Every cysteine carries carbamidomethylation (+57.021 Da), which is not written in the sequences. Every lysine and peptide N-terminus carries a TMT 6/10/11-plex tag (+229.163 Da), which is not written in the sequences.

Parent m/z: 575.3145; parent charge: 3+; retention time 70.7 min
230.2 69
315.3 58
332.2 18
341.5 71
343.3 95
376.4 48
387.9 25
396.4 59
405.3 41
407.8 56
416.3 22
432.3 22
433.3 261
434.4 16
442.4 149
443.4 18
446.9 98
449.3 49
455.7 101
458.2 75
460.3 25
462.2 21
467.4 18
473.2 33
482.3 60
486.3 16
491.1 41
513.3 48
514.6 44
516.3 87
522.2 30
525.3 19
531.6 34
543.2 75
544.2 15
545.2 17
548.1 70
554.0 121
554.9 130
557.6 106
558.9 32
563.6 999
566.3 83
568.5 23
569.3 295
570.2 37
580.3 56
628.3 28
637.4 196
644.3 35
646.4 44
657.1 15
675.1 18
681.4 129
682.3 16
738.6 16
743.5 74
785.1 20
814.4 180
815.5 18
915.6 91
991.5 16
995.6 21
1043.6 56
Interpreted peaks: 376.4 -> y1, 433.3 -> y2, 580.3 -> y3, 681.4 -> y4, 405.3 -> y5²⁺, 455.7 -> y6²⁺, 644.3 -> b4, 743.5 -> b5, 814.4 -> b6, 407.8 -> b6²⁺, 915.6 -> b7, 1043.6 -> b8, 646.4 -> b10²⁺, 416.3 -> y2-NH3, 446.9 -> y6-H2O²⁺, 449.3 -> b7-H2O²⁺, 513.3 -> b8-H2O²⁺, 563.6 -> b9-H2O²⁺, 637.4 -> b10-H2O²⁺, 569.3 -> precursor-H2O³⁺, 434.4 -> y2+i, 682.3 -> y4+i, 815.5 -> b6+i
Best hit: AVDEVATQTM(ox)GK, probability 99%
Mods: oxidation on M10 | Formula: C67[13C]8H128N16[15N]2O25S | Precursor mass error: -0.6 ppm | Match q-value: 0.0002 | Precursor neutral mass: 1722.922 Da

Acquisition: The sample under study is from Paratrimastix pyriformis. The sample: material: cells; tmt channels: differential centrifugation subcellular fractions (LOPIT). The proteins were cleaved with trypsin. Which instrument and fragmentation? Orbitrap Fusion and CID. MS2 resolution: low (0.5 m/z tolerance).